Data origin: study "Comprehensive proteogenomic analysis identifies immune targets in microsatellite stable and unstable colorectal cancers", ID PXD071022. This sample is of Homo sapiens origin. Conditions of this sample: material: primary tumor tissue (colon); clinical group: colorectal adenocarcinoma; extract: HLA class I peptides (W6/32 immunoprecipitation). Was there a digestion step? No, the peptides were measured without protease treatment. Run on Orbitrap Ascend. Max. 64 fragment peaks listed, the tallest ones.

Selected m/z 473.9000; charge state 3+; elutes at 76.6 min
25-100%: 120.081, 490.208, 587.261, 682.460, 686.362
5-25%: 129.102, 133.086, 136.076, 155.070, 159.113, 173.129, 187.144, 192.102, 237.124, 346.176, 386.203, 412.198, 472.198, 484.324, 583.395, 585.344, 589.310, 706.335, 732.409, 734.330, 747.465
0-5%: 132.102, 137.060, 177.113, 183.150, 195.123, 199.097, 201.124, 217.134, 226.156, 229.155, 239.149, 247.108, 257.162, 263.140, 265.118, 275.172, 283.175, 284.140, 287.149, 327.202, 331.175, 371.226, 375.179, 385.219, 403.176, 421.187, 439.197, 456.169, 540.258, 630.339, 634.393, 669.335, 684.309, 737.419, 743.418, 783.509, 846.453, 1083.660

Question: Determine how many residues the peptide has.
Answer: Residue count: 11.

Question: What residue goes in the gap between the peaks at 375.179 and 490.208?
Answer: They sit 115.029 apart, and that matches aspartate (D) (residue mass 115.027).

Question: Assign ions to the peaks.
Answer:
275.172  y2
589.310  y4
686.362  y5
375.179  b3
490.208  b4
587.261  b5
734.330  b6
129.102  y1-18
257.162  y2-18
385.219  y3-18
386.203  y3-17
669.335  y5-17
472.198  b4-18
706.335  a6
284.140  int. PW
412.198  int. PWQ
540.258  int. PWQQ
120.081  imm. F

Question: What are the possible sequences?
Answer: RSMDPFPWQQK
How sure: 99%

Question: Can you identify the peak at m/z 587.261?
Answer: m/z 587.261 represents b5, namely the first 5 residues (RSMDP), charge 1+.

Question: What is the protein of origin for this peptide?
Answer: LIM domain kinase 2 (LIMK2, P53671), residues 418 to 428.

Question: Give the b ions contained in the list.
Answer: b3, b4, b5 and b6.

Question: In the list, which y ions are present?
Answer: y2, y4 and y5.